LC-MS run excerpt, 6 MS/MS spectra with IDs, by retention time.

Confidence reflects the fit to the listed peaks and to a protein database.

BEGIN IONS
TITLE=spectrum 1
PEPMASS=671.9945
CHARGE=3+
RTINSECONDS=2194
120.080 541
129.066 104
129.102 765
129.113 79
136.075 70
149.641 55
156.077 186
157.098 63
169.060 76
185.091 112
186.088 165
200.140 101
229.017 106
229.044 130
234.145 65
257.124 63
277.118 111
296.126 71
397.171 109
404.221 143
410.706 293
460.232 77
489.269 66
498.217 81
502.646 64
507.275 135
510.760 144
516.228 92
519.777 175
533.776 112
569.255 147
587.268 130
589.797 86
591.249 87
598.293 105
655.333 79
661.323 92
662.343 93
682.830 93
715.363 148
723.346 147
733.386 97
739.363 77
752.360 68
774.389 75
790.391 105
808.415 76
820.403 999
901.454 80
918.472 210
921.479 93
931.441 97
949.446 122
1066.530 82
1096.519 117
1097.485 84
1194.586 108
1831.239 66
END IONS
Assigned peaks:
- 234.15: y2
- 507.28: y5
- 723.35: y7
- 820.40: y8
- 410.71: y8^2+
- 949.45: y9
- 1096.52: y10
- 662.34: b5
- 733.39: b6
- 918.47: b8
- 1194.59: b10
- 489.27: y5-H2O
- 931.44: y9-H2O
- 901.45: b8-NH3
- 257.12: int. AGQ
- 516.23: int. PSETT
- 587.27: int. PSETTA
- 120.08: Imm-F
Proposed sequence: KEKFEAGQFEPSETTAKS
Confidence in the match: 90%
Organism: Homo sapiens
Precursor neutral mass: 2012.962 Da

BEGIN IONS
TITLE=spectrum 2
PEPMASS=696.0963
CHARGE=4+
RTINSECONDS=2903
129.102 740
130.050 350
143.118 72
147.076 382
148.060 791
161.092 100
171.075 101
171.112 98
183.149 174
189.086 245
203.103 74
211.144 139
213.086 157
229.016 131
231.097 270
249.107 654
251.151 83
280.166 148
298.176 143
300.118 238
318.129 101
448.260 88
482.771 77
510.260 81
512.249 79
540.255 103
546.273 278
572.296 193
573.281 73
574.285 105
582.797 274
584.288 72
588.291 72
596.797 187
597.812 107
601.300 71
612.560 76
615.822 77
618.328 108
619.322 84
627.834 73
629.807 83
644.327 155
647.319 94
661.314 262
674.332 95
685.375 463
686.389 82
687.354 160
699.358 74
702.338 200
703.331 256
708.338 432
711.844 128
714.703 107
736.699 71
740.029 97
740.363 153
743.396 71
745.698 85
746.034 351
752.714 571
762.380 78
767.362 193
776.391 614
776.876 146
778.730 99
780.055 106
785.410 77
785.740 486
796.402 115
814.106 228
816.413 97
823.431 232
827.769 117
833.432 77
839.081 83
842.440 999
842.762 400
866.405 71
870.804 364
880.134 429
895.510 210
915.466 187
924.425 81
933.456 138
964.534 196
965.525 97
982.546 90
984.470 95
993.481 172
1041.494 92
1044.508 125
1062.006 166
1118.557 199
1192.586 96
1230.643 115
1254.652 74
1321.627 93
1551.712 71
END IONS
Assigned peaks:
- 148.06: y1
- 249.11: y2
- 546.27: y5
- 1230.64: y11
- 615.82: y11^2+
- 618.33: b5
- 540.26: b10^2+
- 1192.59: b11
- 596.80: b11^2+
- 1321.63: b12
- 661.31: b12^2+
- 711.84: b13^2+
- 1551.71: b14
- 993.48: b18^2+
- 1062.01: b19^2+
- 708.34: b19^3+
- 1118.56: b20^2+
- 746.03: b20^3+
- 130.05: y1-H2O
- 231.10: y2-H2O
- 318.13: y3-H2O
- 915.47: y8-H2O
- 601.30: b5-NH3
- 588.29: b11-NH3^2+
- 703.33: b13-NH3^2+
- 767.36: b14-H2O^2+
- 866.41: b16-H2O^2+
- 984.47: b18-H2O^2+
- 280.17: int. PTV-H2O
- 298.18: int. PTV
- 572.30: int. PTVHH
- 685.38: int. PTVHHL
Proposed sequence: KMETKTESSGIETEPTVHHLPLSTE
Confidence in the match: 90%
Organism: Homo sapiens
Precursor neutral mass: 2780.356 Da

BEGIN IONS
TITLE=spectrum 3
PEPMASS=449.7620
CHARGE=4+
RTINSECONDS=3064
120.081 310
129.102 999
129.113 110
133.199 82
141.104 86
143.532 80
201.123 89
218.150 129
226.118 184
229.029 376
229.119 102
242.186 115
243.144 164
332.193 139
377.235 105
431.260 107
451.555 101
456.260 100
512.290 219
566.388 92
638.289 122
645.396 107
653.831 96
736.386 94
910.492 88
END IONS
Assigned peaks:
- 218.15: y2
- 332.19: y3
- 431.26: y4
- 645.40: y6
- 243.14: b2
- 910.49: b8
- 512.29: b9^2+
- 201.12: y2-NH3
- 226.12: b2-NH3
Proposed sequence: KNVKDPVEIQTLVNKA
Confidence in the match: 90%
Organism: Homo sapiens
Precursor neutral mass: 1795.019 Da

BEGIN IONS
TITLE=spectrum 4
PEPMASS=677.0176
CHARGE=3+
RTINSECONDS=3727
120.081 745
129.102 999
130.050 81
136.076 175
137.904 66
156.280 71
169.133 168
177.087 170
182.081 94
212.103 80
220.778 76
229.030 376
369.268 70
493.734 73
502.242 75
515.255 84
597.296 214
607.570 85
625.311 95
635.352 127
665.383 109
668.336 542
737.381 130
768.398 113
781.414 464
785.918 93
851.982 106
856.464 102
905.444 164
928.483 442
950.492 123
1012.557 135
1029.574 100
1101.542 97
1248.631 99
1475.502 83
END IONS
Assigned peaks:
- 597.30: y5
- 668.34: y6
- 781.41: y7
- 928.48: y8
- 905.44: b8
- 1101.54: b10
- 1248.63: b11
- 120.08: Imm-F
- 136.08: Imm-Y
Proposed sequence: KYEKPDGSPVFIAFRSST
Confidence in the match: 90%
Organism: Homo sapiens
Precursor neutral mass: 2028.031 Da

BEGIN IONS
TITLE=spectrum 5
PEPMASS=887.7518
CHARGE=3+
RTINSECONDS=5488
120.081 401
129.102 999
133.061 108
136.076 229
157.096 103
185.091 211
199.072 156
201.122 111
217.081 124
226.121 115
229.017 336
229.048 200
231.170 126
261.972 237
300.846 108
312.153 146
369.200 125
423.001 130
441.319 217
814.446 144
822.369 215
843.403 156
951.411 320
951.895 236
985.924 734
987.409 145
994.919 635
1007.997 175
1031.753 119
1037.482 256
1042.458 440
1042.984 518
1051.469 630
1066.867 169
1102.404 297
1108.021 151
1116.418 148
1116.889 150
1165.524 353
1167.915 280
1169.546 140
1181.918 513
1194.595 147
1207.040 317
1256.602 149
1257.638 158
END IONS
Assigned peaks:
- 231.17: y2
- 129.10: b2^2+
- 441.32: b4
- 1256.60: b12
- 822.37: b15^2+
- 951.41: b17^2+
- 994.92: b18^2+
- 1051.47: b19^2+
- 1108.02: b20^2+
- 1165.52: b21^2+
- 985.92: b18-H2O^2+
- 1042.46: b19-H2O^2+
- 1207.04: b22-H2O^2+
- 199.07: int. ES-H2O
- 201.12: int. SI
- 217.08: int. ES
- 226.12: int. PAG
Proposed sequence: KKAIPAGC[Carbamidomethyl]GDEEEEEEESILDTVL
Confidence in the match: 90%
Organism: Homo sapiens
Precursor neutral mass: 2660.234 Da

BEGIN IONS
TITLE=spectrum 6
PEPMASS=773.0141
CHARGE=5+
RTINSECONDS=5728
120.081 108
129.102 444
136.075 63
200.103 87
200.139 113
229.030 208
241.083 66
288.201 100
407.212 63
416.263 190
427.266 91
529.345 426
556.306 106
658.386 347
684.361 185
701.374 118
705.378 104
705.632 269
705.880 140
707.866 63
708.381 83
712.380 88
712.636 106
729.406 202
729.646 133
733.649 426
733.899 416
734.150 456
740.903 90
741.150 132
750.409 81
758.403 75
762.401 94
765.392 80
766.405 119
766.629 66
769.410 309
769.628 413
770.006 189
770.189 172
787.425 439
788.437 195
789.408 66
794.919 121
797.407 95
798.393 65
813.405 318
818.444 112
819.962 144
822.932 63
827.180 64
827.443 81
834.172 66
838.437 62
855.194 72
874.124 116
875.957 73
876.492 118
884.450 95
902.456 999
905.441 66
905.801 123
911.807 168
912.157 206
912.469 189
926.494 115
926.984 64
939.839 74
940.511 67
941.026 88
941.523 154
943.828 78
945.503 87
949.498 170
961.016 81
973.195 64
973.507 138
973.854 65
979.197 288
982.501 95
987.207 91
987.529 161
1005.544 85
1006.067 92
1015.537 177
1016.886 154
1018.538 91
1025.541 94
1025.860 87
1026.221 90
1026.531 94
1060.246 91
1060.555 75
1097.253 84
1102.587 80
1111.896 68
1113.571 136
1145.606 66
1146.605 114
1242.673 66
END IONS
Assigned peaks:
- 288.20: y2
- 416.26: y3
- 529.35: y4
- 658.39: y5
- 787.43: y6
- 902.46: y7
- 1015.54: y8
- 1242.67: y10
- 818.44: y13^2+
- 875.96: y14^2+
- 874.12: y21^3+
- 945.50: y23^3+
- 979.20: y24^3+
- 1016.89: y25^3+
- 1102.59: y27^3+
- 1145.61: y28^3+
- 200.14: b2
- 427.27: b4
- 556.31: b5
- 684.36: b6
- 813.41: b7
- 407.21: b7^2+
- 926.49: b8
- 819.96: b14^2+
- 876.49: b15^2+
- 941.03: b16^2+
- 1005.54: b17^2+
- 1113.57: b19^2+
- 911.81: b23^3+
- 949.50: b24^3+
- 987.21: b25^3+
- 1025.54: b26^3+
- 884.45: y7-H2O
- 740.90: y12-H2O^2+
- 982.50: y16-NH3^2+
- 769.41: parent-H2O^5+
- 200.10: int. AQ
- 941.52: b16^2+ isotope
Proposed sequence: KAQVEQELTTLRLQLEETDHQKNLLDEELQRL
Confidence in the match: 99%
Organism: Homo sapiens
Precursor neutral mass: 3860.034 Da

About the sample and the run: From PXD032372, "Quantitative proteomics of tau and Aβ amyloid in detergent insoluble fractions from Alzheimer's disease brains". Taxon: Homo sapiens. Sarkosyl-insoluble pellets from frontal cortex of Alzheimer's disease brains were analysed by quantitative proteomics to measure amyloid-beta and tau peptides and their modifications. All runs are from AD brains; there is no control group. Conditions of this sample: material: frontal cortex; clinical group: Alzheimer's disease. Proteolysis was carried out with Lys-N. Fragmentation by HCD; spectra measured on Orbitrap Eclipse.